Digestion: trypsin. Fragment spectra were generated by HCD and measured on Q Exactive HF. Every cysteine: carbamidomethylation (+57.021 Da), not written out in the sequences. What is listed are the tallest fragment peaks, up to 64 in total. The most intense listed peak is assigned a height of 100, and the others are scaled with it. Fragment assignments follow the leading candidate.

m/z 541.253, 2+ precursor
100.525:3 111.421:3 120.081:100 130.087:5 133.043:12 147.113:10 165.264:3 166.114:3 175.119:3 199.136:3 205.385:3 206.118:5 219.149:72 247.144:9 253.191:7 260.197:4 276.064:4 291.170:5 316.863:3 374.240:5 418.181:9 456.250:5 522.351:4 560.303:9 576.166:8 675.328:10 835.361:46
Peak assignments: immonium F at 120.081, a2 at 219.149, y7 at 835.361, immonium C(cam) at 133.043, y1 at 147.113, y6 at 675.328, y5 at 560.303, b2 at 247.144, y7^2 at 418.181, y1-17 at 130.087, y3 at 374.240, CD internal at 276.064, y2 at 260.197
Plausible peptides:
- FVCDGENIK - 99%
Modifications: only the fixed ones
Elemental formula: C46H72N12O16S
Monoisotopic mass: 1080.4910 Da
Neutral mass: 1080.491 Da